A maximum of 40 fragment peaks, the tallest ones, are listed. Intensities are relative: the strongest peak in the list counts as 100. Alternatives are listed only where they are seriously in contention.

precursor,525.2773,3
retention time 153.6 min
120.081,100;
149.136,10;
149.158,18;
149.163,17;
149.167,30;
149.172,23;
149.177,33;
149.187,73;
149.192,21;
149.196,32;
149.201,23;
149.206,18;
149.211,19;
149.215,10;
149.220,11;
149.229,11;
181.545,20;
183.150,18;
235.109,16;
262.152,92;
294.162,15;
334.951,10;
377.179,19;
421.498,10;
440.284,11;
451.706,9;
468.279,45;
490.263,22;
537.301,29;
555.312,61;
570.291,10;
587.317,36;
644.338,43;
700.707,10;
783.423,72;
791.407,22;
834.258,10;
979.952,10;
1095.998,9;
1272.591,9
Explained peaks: 120.081 = imm(F); 262.152 = y2; 294.162 = y5++; 377.179 = y3; 440.284 = a1; 468.279 = b1; 490.263 = y4; 537.301 = b2-H2O; 555.312 = b2; 570.291 = y5-NH3; 587.317 = y5; 644.338 = y6; 783.423 = b4; 791.407 = y7
Putative peptide: (+304.21)-YSLDFGPLDSR (confident)
Modified residues: a TMTpro tag on the N-terminus | Elemental formula: C65[13C]7H109N15[15N]2O22 | Theoretical neutral mass: 1572.8109 Da | Share of listed intensity explained: 55% | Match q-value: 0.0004 | Source protein: Adhesion G protein-coupled receptor L3 (Adgrl3, Q80TS3) | Protein positions: 455-465 | Organism: Mus musculus | Measured neutral mass: 1572.810 Da

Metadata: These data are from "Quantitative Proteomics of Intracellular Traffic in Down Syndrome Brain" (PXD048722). Sample from Mus musculus. The sample: strain: Ts65Dn x B6C3F1 offspring; material: cerebral cortex synaptic fraction; extract: Triton-insoluble synaptic fraction. Peptides were produced with trypsin as the protease. The instrument in this experiment was Orbitrap Fusion.